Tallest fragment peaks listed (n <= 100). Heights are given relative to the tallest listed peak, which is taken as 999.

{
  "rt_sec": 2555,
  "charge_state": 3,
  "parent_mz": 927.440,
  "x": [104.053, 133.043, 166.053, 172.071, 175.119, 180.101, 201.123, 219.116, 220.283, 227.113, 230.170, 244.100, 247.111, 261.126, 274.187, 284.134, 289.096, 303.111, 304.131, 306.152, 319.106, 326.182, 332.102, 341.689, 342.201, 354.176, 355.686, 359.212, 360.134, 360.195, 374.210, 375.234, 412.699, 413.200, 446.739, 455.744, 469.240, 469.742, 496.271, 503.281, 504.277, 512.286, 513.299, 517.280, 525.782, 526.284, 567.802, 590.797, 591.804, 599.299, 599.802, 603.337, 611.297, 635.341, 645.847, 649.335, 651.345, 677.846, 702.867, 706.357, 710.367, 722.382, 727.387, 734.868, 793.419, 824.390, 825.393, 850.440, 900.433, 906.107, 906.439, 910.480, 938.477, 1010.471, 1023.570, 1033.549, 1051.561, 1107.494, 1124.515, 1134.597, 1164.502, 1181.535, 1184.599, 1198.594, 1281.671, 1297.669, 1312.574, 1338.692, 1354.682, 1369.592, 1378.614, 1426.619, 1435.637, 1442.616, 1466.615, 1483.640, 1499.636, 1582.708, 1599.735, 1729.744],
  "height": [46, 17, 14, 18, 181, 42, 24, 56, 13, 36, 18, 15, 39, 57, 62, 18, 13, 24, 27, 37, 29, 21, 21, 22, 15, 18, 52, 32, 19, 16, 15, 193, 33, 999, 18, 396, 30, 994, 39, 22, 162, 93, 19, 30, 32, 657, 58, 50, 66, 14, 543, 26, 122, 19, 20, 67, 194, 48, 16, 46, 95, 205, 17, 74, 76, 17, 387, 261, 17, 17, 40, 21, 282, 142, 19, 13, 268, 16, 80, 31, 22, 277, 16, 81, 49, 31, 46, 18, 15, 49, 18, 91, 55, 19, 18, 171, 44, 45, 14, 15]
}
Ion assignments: 413.200 -> b5++, 469.742 -> b6++, 526.284 -> b7++, 599.802 -> b8++, 825.393 -> b5, 938.477 -> b6, 1181.535 -> y11, 1051.561 -> b7, 850.440 -> y8, 722.382 -> y6, 651.345 -> y5, 375.234 -> y3, 175.119 -> y1, 1483.640 -> y15, 504.277 -> y4, 1010.471 -> y9, 611.297 -> b3, 710.367 -> b4, 1426.619 -> y14, 1198.594 -> b8, 1124.515 -> y10, 793.419 -> y7, 734.868 -> b12++, 649.335 -> b9++, 274.187 -> y2, 261.126 -> int LM(+15.99), 219.116 -> int M(+15.99)V-CO, 355.686 -> b4++, 590.797 -> b8-H2O++, 1369.592 -> y13, 677.846 -> b10++, 104.053 -> imm(M), 1312.574 -> y12, 706.357 -> b11++, 1582.708 -> y16, 906.439 -> precursor-CH4SO+++ 13C, 247.111 -> int M(+15.99)V, 496.271 -> b2, 306.152 -> b3++, 359.212 -> b1, 1297.669 -> b9, 1134.597 -> b8-CH4SO, 517.280 -> b7-H2O++, 304.131 -> int M(+15.99)VG, 201.123 -> int TV, 303.111 -> int MGN, 1164.502 -> y11-NH3, 332.102 -> int GNC(+57.02), 910.480 -> a6, 1023.570 -> a7, 360.134 -> int GMGN, 230.170 -> tag ion, 1466.615 -> y15-NH3, 172.071 -> int GN, 133.043 -> imm(C(cam)), 906.107 -> precursor-CH4SO+++, 360.195 -> int LM(+15.99)V, 1107.494 -> y10-NH3, 342.201 -> int DIL, 1729.744 -> y17, 1354.682 -> b10, 374.210 -> int ILM(+15.99), 1033.549 -> b7-H2O, 289.096 -> int C(+57.02)GA
Top hit: (+229.16)-EHDVDILM(+15.99)VGGGMGNC(+57.02)GAAFETVR
Est. probability: 0.99
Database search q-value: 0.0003 | Taxon: Oceanidesulfovibrio marinus

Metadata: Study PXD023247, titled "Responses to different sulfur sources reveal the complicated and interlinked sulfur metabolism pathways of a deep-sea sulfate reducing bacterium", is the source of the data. Sample species: Oceanidesulfovibrio marinus. Conditions of this sample: run type: fraction series; strain: CS1; material: cells. Proteolysis: trypsin. These are HCD spectra acquired on Q Exactive Plus.